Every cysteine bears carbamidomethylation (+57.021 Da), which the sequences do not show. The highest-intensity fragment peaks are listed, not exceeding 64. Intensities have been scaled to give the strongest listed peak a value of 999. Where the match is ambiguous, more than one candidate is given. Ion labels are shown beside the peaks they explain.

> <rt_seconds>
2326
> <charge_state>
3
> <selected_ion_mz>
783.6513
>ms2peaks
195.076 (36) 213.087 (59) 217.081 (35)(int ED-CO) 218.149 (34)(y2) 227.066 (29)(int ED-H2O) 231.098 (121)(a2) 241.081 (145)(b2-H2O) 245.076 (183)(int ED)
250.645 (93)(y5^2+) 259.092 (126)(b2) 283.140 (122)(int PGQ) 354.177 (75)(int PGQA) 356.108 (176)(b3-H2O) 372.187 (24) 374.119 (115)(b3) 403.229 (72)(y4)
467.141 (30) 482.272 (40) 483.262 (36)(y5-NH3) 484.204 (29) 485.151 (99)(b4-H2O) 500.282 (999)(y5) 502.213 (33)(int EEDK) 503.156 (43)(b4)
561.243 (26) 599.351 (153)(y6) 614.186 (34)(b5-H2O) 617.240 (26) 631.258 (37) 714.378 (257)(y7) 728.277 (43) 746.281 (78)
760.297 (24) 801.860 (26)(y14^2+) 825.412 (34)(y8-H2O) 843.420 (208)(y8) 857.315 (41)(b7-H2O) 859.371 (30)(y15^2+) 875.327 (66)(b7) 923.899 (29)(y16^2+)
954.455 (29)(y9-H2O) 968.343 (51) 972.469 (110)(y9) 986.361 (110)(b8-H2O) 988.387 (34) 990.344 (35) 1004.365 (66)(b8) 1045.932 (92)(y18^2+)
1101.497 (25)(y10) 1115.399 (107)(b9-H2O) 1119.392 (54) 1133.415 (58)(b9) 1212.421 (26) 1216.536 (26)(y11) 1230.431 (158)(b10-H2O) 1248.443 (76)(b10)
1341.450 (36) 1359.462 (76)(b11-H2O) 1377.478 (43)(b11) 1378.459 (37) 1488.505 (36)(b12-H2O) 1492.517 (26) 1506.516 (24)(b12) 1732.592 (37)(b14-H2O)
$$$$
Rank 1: EEDEEDKEEDEEEDVPGQAK [99%]
PTMs: none
Chemical formula: C93H141N23O48
Calculated monoisotopic mass: 2347.9299 Da
Precursor error: +0.9 ppm
Backbone bonds with an ion: 16 of 19
Protein: Calreticulin (CALR, P27797)
Residues: 395-414
Species: Homo sapiens
Neutral mass: 2347.932 Da
Residues the ladder does not order: G17-Q18, A19-K20

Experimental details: Sample source (organism): Homo sapiens. Experimental condition: strain: NB4; material: cells; medium: RPMI-1640; method: label-free nanoLC-MS/MS, Q Exactive, Top10 HCD. Fragmented by HCD.